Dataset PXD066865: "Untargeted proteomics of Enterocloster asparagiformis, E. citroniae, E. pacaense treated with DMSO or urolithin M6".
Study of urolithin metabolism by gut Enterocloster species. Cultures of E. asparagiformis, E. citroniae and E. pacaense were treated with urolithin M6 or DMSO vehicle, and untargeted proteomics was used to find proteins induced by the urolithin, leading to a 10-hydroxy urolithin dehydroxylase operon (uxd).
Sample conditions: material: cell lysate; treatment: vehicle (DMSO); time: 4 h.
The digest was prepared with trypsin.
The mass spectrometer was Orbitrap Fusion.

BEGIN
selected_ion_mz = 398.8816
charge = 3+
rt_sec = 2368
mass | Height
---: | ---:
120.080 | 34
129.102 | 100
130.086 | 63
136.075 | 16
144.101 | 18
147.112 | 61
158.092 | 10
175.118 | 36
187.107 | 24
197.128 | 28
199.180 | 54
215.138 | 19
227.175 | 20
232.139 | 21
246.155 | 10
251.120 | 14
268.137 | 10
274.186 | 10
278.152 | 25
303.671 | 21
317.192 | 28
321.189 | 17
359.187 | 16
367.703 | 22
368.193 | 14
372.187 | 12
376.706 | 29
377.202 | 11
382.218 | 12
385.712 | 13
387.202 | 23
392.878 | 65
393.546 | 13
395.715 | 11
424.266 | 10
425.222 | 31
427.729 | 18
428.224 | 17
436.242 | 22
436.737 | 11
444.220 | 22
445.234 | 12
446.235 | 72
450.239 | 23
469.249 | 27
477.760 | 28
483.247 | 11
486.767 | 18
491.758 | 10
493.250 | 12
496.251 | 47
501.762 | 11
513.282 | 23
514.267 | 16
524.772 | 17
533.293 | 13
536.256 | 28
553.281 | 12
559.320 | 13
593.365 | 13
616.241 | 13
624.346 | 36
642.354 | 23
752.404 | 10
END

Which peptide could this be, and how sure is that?
ELRDKQFMK
Confidence: confident

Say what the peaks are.
129.102 = y(1)-H2O | 392.878 = parent-H2O+++ | 130.086 = y(1)-NH3 | 147.112 = y(1) | 496.251 = b(4)-H2O | 624.346 = b(5)-H2O | 120.080 = immonium F | 425.222 = y(3) | 376.706 = b(6)-H2O++ | 536.256 = y(4)-NH3 | 278.152 = y(2) | 642.354 = b(5) | 450.239 = b(7)-H2O++ | 215.138 = a(2) | 524.772 = b(8)++ | 514.267 = b(4) | 533.293 = y(8)++ | 385.712 = b(6)++ | 372.187 = int. DKQ | 553.281 = y(4) | 377.202 = b(6)-NH3++ | 752.404 = b(6)-H2O

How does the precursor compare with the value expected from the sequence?
Error +0.2 ppm vs. calculated m/z 398.8815.

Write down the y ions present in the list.
y1, y2, y3, y4 and y8.

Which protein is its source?
Large ribosomal subunit protein uL14 (rplN, A0A3E2V8F0, Enterocloster citroniae), residues 105 to 113 (shared; other genes: 2).